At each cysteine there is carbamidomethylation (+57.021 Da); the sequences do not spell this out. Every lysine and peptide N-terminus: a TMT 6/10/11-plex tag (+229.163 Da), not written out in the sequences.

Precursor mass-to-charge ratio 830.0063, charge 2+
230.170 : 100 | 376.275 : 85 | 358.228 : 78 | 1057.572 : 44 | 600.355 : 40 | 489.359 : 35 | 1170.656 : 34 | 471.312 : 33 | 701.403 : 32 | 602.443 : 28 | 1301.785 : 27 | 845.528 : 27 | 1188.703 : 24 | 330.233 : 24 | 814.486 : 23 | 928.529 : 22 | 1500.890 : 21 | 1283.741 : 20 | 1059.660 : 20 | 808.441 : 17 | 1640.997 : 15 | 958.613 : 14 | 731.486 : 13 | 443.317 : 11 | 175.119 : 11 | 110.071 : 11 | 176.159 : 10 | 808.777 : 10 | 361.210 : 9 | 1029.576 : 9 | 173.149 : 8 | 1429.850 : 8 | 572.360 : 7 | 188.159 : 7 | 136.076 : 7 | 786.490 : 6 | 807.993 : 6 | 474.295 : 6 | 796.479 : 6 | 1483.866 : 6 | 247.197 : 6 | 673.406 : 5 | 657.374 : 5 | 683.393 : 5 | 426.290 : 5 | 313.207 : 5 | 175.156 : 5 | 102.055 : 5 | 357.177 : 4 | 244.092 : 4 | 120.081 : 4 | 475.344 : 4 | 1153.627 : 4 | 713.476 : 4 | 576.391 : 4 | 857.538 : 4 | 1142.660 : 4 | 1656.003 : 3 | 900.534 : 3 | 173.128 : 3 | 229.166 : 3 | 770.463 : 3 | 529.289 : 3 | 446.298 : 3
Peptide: QIETLNELIK
Match confidence: weak, 50%
Close rivals: QLETLNELIK [weak, 50%]
The I/L forms fit the peaks equally well.
Peak assignments for the first candidate:
| m/z | ion |
|---|---|
| 376.275 | y_1 +K |
| 489.359 | y_2 +I |
| 602.443 | y_3 +L |
| 731.486 | y_4 +E |
| 845.528 | y_5 +N |
| 958.613 | y_6 +L |
| 1059.660 | y_7 +T |
| 1188.703 | y_8 +E |
| 1301.785 | y_9 +I |
| 358.228 | b_1 +Q |
| 471.312 | b_2 +I |
| 600.355 | b_3 +E |
| 701.403 | b_4 +T |
| 814.486 | b_5 +L |
| 928.529 | b_6 +N |
| 1057.572 | b_7 +E |
| 1170.656 | b_8 +L |
| 1283.741 | b_9 +I |
| 713.476 | y_4-H2O |
| 683.393 | b_4-H2O |
| 796.479 | b_5-H2O |
| 1153.627 | b_8-NH3 |
| 330.233 | a_1 |
| 443.317 | a_2 |
| 572.360 | a_3 |
| 673.406 | a_4 |
| 786.490 | a_5 |
| 900.534 | a_6 |
| 1029.576 | a_7 |
| 1142.660 | a_8 |
| 244.092 | int. NE |
| 357.177 | int. LNE |
| 102.055 | immonium E |
| 230.170 | whole tag |

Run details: Species sampled: Staphylococcus aureus. The enzyme used for digestion was trypsin. The peptides were measured on Q Exactive.